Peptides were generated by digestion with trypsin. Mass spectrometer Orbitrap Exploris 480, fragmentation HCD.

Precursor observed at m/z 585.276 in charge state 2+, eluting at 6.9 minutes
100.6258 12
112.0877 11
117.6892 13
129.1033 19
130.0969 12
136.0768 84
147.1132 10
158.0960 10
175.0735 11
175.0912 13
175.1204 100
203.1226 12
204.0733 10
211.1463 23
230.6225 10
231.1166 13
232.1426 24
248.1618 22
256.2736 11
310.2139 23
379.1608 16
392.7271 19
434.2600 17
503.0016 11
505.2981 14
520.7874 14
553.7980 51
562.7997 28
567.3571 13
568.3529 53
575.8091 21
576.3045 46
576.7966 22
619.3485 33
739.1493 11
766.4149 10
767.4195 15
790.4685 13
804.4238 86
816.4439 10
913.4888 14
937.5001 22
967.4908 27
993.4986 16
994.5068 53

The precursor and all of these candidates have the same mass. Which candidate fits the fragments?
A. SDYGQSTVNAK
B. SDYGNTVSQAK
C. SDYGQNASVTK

C
The number of matched b and y ions is 4 for A, 3 for B and 7 for C.

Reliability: confident
Fragment assignments: 129.1033 = y1-18, 136.0768 = immonium Y, 147.1132 = y1, 175.0735 = a2, 248.1618 = y2, 434.2600 = y4, 505.2981 = y5, 619.3485 = y6, 804.4238 = y8, 967.4908 = y9